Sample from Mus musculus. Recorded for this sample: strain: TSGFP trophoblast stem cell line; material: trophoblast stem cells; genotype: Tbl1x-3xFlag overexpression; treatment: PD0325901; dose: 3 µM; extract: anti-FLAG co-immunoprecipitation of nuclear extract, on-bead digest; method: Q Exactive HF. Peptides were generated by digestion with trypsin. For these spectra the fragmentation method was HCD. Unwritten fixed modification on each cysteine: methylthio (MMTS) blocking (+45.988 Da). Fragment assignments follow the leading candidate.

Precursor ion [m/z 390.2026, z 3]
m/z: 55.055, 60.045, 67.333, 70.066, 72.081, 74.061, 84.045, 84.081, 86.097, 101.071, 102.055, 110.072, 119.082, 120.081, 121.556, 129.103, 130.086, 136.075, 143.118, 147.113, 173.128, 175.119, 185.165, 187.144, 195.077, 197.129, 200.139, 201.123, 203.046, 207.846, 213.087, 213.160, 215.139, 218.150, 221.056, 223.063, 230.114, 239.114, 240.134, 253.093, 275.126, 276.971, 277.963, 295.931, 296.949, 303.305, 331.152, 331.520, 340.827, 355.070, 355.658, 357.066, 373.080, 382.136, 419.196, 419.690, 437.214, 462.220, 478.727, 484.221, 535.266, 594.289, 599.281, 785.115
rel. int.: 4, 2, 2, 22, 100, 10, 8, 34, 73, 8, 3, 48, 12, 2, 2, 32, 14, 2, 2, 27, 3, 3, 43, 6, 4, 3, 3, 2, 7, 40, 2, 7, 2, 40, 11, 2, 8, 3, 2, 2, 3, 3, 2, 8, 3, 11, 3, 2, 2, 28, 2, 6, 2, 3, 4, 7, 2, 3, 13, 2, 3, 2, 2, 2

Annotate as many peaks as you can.
y1 +K 147.113; y1++ 74.061; y2 +A 218.150; y4 +ED 462.220; y5 +H 599.281; y8++ +TQQ 478.727; y9++ +L 535.266; b2 +VL 213.160; y1-H2O 129.103; y1-NH3 130.086; y2-H2O 200.139; y2-NH3 201.123; y6-NH3++ 355.658; y7-H2O++ 419.196; y7-NH3++ 419.690; a2 185.165; int(LT-CO) 187.144; int(LT-H2O) 197.129; int(LT) 215.139; int(TQ) 230.114; int(HED) 382.136; V immonium 72.081; E-H2O immonium 84.045; K-NH3 immonium 84.081; L/I immonium 86.097; Q immonium 101.071; E immonium 102.055; H immonium 110.072

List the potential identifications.
VLTQQHEDAK (near certain, 98%)

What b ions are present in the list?
b2.